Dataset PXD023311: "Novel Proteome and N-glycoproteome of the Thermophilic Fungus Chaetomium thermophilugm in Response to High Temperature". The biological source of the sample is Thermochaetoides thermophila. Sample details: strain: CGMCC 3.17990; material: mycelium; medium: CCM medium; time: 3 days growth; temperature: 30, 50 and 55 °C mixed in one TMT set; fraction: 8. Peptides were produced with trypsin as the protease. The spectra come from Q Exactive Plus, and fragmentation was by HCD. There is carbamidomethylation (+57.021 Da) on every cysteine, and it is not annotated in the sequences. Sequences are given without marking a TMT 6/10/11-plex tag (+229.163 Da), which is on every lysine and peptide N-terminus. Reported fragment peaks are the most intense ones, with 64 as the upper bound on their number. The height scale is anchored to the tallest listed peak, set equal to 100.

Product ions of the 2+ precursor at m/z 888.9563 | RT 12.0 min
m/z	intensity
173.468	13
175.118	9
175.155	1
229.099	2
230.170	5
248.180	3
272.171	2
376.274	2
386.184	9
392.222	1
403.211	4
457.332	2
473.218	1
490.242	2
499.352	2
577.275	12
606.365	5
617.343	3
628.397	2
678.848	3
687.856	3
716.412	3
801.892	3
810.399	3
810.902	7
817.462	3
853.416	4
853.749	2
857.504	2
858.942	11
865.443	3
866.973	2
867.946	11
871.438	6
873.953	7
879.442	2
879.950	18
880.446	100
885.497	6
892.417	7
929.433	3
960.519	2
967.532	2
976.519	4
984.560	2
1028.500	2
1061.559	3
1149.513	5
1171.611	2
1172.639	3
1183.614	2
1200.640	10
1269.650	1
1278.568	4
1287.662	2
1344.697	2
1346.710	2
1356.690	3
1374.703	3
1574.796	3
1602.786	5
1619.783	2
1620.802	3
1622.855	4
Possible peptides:
#1 LREQEVSESSPMR: confident, 99%
PTMs: only the fixed ones
Elemental formula: C70[13C]4H126N21[15N]O26S
Theoretical neutral mass: 1775.9039 Da
Precursor mass error: -3.3 ppm
Explained intensity: 65%
Bond coverage: 8 of 12
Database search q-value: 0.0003
From protein: coproporphyrinogen oxidase (CTHT_0005000, G0RY10)
Taxon: Chaetomium thermophilum
Measured neutral mass: 1775.898 Da
Stretches of unproven order: L1-R2, Q4-E5, S7-E8, P11-M12
Labelled peaks:
- 175.118: y1
- 403.211: y3
- 490.242: y4
- 577.275: y5
- 892.417: y8
- 1149.513: y10
- 1278.568: y11
- 499.352: b2
- 628.397: b3
- 885.497: b5
- 984.560: b6
- 1200.640: b8
- 1287.662: b9
- 1374.703: b10
- 687.856: b10^2
- 1602.786: b12
- 386.184: y3-NH3
- 473.218: y4-NH3
- 967.532: b6-NH3
- 1183.614: b8-NH3
- 1269.650: b9-H2O
- 1356.690: b10-H2O
- 678.848: b10-H2O^2
- 857.504: a5
- 1172.639: a8
- 1346.710: a10
- 1574.796: a12
- 879.950: precursor-H2O^2
- 880.446: precursor-NH3^2
- 229.099: int(PM)
- 230.170: tag ion
Likely interfering peptide: GQTTVTAPADTEK (2+, m/z 888.99): y1 376.274, y3 606.365, b4 617.343, b5 716.412, b6 817.462, y7 960.519, y8 1061.559, b10 1171.611